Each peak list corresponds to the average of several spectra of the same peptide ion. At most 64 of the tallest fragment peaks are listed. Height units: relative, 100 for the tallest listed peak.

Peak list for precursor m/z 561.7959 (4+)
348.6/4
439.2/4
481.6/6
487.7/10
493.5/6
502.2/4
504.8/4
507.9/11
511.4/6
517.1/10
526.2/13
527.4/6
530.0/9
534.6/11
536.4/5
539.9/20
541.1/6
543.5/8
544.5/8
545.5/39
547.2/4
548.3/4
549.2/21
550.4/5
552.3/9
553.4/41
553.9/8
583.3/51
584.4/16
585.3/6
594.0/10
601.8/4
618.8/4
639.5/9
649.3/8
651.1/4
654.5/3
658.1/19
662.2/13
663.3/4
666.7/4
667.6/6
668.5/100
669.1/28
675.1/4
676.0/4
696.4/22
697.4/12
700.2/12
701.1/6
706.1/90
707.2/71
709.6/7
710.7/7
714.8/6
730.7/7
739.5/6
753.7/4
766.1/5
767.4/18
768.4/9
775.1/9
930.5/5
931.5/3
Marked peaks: y3 (439.2), y4 (526.2), y5 (583.3), y6 (696.4), y7 (767.4), y8 (930.5), y9^2+ (530.0), y16^3+ (639.5), y18^3+ (706.1), b9^2+ (536.4), b10^2+ (594.0), b11^2+ (658.1), b12^2+ (739.5), b13^2+ (775.1), b13^3+ (517.1), y17^3+ or b6-NH3 (668.5), y5 iso1 (584.4), y6 iso1 (697.4), y7 iso1 (768.4), y8 iso1 (931.5)
Ranking: {"KLSISREEQDKYAIGSYTR": "99%"}
Molecular formula: C97H158N28O33
Explained intensity: 48%
Cleavages seen: 10 of 18
Species: Rattus norvegicus
Order taken from the database: L2-S3, I4-Q9, Y17-R19

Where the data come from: The specimen is from Rattus norvegicus. Fragmentation was carried out by CID. Fragments were measured at unit resolution, so match them within 0.5 m/z.